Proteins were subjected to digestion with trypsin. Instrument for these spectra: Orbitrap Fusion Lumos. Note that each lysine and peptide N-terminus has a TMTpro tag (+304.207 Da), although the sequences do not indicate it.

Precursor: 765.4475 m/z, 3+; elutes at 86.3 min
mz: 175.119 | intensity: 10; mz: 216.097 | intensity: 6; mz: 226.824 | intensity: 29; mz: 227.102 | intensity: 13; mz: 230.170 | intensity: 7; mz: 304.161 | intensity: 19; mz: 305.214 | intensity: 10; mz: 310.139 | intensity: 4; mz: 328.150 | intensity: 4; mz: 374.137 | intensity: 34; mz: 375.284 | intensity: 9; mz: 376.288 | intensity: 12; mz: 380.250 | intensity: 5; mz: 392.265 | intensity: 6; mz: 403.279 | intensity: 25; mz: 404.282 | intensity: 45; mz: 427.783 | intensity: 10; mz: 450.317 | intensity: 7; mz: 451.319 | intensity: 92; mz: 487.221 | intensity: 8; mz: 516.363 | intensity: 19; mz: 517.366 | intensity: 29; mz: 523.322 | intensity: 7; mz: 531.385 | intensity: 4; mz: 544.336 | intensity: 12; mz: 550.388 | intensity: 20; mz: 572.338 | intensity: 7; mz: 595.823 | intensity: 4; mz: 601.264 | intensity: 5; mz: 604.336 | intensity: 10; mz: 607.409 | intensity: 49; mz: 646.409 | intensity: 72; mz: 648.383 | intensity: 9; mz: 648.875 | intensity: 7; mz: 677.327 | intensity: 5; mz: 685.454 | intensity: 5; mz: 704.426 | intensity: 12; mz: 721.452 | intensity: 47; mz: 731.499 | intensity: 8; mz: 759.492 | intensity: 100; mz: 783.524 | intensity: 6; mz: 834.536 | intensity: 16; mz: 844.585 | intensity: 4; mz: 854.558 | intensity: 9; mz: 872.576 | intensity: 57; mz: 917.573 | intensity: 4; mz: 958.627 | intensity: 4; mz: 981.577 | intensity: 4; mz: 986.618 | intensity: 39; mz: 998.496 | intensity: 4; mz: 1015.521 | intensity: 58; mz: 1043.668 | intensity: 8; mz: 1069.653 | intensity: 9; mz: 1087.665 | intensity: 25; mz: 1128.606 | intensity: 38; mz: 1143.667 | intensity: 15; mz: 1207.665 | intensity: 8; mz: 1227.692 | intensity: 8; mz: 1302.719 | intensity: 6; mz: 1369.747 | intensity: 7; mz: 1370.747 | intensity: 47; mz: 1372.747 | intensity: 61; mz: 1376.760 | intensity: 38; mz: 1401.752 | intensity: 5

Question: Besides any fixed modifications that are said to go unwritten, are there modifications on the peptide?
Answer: Yes - oxidation on M10.

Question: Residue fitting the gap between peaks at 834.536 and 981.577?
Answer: gap=147.041; residue=methionine (M) with oxidation; residue mass=147.035

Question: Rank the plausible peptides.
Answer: VLELINTPEM(ox)LNGVK
Match confidence: 0.99

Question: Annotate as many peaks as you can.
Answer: 216.097: int NT; 227.102: int PE; 305.214: tag ion; 310.139: int TPE-H2O; 328.150: int TPE; 374.137: int PEM(ox); 376.288: a1; 404.282: b1; 451.319: y1; 487.221: int PEM(ox)L; 517.366: b2; 550.388: y2; 572.338: y8-CH4SO²⁺; 595.823: y8-NH3²⁺; 601.264: int PEM(ox)LN; 604.336: y8²⁺; 607.409: y3; 646.409: b3; 704.426: y4-NH3; 721.452: y4; 731.499: a4; 759.492: b4; 834.536: y5; 844.585: a5; 854.558: b5-H2O; 872.576: b5; 917.573: y6-CH4SO; 958.627: a6; 981.577: y6; 986.618: b6; 1069.653: b7-H2O; 1087.665: b7; 1143.667: y8-CH4SO; 1207.665: y8
Looks chimeric with: VLPAVAMLEER (2+, m/z 766.44): 175.119: y1; 304.161: y2; 677.327: y5; 685.454: b4; 1015.521: y9; 1128.606: y10